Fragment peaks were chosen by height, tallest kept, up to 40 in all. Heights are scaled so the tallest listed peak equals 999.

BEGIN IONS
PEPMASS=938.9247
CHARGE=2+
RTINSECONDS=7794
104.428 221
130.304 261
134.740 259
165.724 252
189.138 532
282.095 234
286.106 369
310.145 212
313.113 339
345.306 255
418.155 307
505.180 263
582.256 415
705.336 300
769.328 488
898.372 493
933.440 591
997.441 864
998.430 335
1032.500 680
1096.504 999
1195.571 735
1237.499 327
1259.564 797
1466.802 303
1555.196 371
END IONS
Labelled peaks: {"y6": 769.33, "y7 +E": 898.37, "y8 +V": 997.44, "y9 +V": 1096.50, "y10 +Y": 1259.56, "b4": 418.16, "b5 +S": 505.18, "y8-64": 933.44, "y9-64": 1032.50, "y10-64": 1195.57, "b3-18": 286.11}
Suggested sequence: SSENSLYVVEGM[Oxidation]QFDR
Probability correct: 90%
Modified residues: oxidation on M12
Bond coverage: 7 of 15
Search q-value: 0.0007
Protein: RuBisCO large subunit-binding protein subunit beta, chloroplastic (LOC112283596, A0A2K1KGF2)
Position in protein: 237-252
Taxon: Physcomitrium patens
Order not fixed by the main ion series: S1-N4, G11-R16

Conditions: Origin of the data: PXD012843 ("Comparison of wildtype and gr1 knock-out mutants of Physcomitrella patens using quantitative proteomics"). The material is from Physcomitrium patens. The study asks how loss of the plastid/mitochondrial glutathione reductase GR1 affects the moss proteome and redox balance. Wild-type background (redox sensor line) and gr1 knockout protonema were metabolically labelled with 15N and mixed, under low light or after 1 h of high light, with one label swap per light condition. The sample: material: protonema; treatment: high light; time: 1 h; mixed genotypes: wild type background (plastid roGFP2 sensor line) and gr1 knockout. Peptides were generated by digestion with trypsin. Acquisition: HCD on Q Exactive.